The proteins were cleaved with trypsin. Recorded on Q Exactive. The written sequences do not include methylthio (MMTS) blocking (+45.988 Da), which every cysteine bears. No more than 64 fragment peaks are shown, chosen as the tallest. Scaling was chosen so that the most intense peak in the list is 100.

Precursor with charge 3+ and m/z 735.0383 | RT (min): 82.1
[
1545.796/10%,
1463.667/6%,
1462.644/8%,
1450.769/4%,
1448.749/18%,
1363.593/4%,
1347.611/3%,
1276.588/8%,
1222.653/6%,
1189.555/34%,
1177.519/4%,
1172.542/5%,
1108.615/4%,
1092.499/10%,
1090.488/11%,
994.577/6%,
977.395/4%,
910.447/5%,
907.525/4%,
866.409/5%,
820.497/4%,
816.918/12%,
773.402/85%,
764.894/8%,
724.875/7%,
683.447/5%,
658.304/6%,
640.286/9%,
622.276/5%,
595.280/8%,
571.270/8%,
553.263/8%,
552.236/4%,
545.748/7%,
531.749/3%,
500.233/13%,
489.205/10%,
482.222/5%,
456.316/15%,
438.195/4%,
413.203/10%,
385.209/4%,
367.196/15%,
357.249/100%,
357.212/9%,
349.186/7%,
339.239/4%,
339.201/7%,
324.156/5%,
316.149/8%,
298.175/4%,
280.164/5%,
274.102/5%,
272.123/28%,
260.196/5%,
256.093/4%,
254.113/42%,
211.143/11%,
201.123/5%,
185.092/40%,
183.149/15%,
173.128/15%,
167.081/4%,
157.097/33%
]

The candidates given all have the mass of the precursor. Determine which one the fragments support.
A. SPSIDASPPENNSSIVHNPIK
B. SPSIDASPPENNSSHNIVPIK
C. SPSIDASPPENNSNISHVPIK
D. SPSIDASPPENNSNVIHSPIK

(B)

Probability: 0.99
Labelled peaks: 260.196 (y2); 357.249 (y3); 456.316 (y4); 683.447 (y6); 820.497 (y7); 907.525 (y8); 994.577 (y9); 1108.615 (y10); 1222.653 (y11); 1448.749 (y13); 724.875 (y13^2); 1545.796 (y14); 773.402 (y14^2); 816.918 (y15^2); 185.092 (b2); 272.123 (b3); 385.209 (b4); 500.233 (b5); 571.270 (b6); 658.304 (b7); 339.239 (y3-H2O); 764.894 (y14-NH3^2); 167.081 (b2-H2O); 254.113 (b3-H2O); 367.196 (b4-H2O); 482.222 (b5-H2O); 553.263 (b6-H2O); 640.286 (b7-H2O); 157.097 (a2); 357.212 (a4); 173.128 (int SI-CO); 183.149 (int PI-CO); 201.123 (int SI); 211.143 (int PI); 256.093 (int DAS-H2O); 274.102 (int DAS); 280.164 (int PSI-H2O); 298.175 (int PSI); 316.149 (int SID); 324.156 (int PPE); 413.203 (int PSID); 438.195 (int PPEN); 552.236 (int PPENN)